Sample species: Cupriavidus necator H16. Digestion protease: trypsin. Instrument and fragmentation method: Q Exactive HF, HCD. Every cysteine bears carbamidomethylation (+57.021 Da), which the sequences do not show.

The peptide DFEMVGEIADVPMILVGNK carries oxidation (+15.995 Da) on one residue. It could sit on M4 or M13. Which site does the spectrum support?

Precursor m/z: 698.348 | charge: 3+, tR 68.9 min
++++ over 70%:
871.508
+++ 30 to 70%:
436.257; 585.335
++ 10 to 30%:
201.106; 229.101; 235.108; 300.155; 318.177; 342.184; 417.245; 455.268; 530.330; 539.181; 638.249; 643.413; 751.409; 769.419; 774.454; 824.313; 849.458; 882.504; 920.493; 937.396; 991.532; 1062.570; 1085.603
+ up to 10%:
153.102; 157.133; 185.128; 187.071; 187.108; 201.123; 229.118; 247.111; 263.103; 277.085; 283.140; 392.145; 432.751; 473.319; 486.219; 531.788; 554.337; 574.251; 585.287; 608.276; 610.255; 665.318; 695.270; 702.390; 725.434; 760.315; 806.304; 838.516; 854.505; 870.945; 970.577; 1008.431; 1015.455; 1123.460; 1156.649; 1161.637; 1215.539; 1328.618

y8^2+ at 436.257, b7 at 824.313 and y8 at 871.508 can be explained by M4 but not by M13. The site is M4, that is, DFEM[+15.9949]VGEIADVPMILVGNK.

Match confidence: confident
Labelled peaks: 157.13 is internal-IA-CO, 185.13 is internal-IA, 187.07 is internal-GE, 201.11 is internal-PM-CO, 229.10 is internal-PM, 235.11 is a2, 247.11 is internal-M[+15.9949]V, 263.10 is b2, 277.09 is internal-EM[+15.9949], 300.16 is internal-GEI, 318.18 is y3, 342.18 is internal-PMI, 392.15 is b3, 417.25 is y4, 436.26 is y8^2+, 455.27 is internal-PMIL, 530.33 is y5, 539.18 is b4, 554.34 is internal-PMILV, 574.25 is b5-CH4SO, 610.26 is a5, 638.25 is b5, 643.41 is y6, 695.27 is b6, 760.32 is b7-CH4SO, 769.42 is y15-NH3^2+, 774.45 is y7, 806.30 is b7-H2O, 824.31 is b7, 871.51 is y8, 937.40 is b8, 970.58 is y9, 1008.43 is b9, 1085.60 is y10, 1123.46 is b10, 1156.65 is y11